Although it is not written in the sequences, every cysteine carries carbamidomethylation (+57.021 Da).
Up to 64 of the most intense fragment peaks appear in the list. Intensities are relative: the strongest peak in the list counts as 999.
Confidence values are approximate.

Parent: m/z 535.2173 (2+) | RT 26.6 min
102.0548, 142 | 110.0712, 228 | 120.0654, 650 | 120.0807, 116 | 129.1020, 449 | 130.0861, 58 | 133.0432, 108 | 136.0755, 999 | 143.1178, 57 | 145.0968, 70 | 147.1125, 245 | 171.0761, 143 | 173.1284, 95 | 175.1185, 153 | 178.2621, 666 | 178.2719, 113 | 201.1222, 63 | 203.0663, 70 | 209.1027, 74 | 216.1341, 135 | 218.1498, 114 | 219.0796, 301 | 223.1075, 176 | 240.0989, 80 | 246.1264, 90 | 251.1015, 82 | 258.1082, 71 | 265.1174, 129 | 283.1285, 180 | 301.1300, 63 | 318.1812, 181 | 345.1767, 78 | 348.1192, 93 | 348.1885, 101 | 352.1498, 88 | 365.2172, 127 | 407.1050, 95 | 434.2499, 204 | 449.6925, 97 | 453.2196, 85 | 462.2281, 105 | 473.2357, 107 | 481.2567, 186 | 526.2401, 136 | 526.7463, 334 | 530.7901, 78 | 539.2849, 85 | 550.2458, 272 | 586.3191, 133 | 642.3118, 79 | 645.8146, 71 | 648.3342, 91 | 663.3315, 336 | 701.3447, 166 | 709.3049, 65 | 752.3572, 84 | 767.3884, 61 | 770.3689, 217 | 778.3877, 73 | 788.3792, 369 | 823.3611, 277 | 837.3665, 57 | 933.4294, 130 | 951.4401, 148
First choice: DMCLSDSNK
Reliability: 0.99
Other contenders: n/a
Mods: only the fixed ones; Theoretical neutral mass: 1068.4216 Da; Error: -1.4 ppm; Explained intensity: 23%; Protein: Synaptic vesicle glycoprotein 2A (SV2A, A0A096NYL0); Protein positions: 196-204; Observed mass: 1068.420 Da; Residues the ladder does not order: D1-M2, S5-D6, S7-N8
Peak annotations:
| m/z | ion |
|---|---|
| 129.1020 | y1-H2O |
| 130.0861 | y1-NH3 |
| 133.0432 | imm C(cam) |
| 147.1125 | y1 |
| 219.0796 | a2 |
| 223.1075 | y4-H2O++ |
| 348.1885 | y3 |
| 407.1050 | b3 |
| 550.2458 | y5 |
| 663.3315 | y6 |
| 823.3611 | y7 |

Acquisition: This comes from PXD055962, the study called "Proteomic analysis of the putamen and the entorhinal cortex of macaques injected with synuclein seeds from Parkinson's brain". Putamen and entorhinal cortex patches lysed in RIPA; 5 µg protein short SDS-PAGE, in-gel trypsin digestion, peptide extraction; label-free LC-MS/MS on Orbitrap Fusion Lumos. Recorded for this sample: organism: Papio (baboon). Digestion protease: trypsin. Fragment spectra were generated by HCD and measured on Orbitrap Fusion Lumos.